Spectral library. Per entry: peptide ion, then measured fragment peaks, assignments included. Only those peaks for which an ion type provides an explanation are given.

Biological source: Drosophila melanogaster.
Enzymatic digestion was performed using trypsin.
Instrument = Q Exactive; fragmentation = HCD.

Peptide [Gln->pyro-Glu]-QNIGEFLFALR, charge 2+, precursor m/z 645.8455
-----
[101.071] 12 = imm. Q
[102.055] 27 = imm. E
[120.081] 83 = imm. F
[158.093] 11 = y1-NH3
[171.114] 8 = internal IG
[175.119] 60 = y1
[187.071] 29 = internal GE
[226.083] 13 = b2
[288.202] 15 = y2
[300.154] 15 = internal IGE
[311.172] 57 = a3
[334.140] 13 = internal GEF
[339.165] 48 = b3
[359.239] 43 = y3
[396.187] 41 = b4
[506.306] 66 = y4
[508.201] 9 = b5-NH3
[525.228] 15 = b5
[619.392] 64 = y5
[766.462] 100 = y6
[895.498] 26 = y7
[952.522] 61 = y8
-----
Confidence: firm

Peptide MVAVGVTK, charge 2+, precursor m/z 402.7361
-----
[104.053] 48 = imm. M
[129.102] 40 = y1-H2O
[130.086] 8 = y1-NH3
[143.118] 14 = internal VA-CO
[147.113] 18 = y1
[157.098] 5 = internal VG
[171.113] 14 = internal VA
[173.129] 7 = internal VT-CO
[201.123] 8 = internal VT
[203.121] 100 = a2
[228.134] 16 = internal AVG
[230.150] 10 = y2-H2O
[231.116] 15 = b2
[240.134] 4 = internal GVT-H2O
[248.160] 37 = y2
[258.144] 7 = internal GVT
[302.154] 5 = b3
[327.203] 12 = internal VAVG
[347.228] 5 = y3
[503.318] 13 = y5
[574.355] 50 = y6
[673.423] 15 = y7
-----
Confidence: firm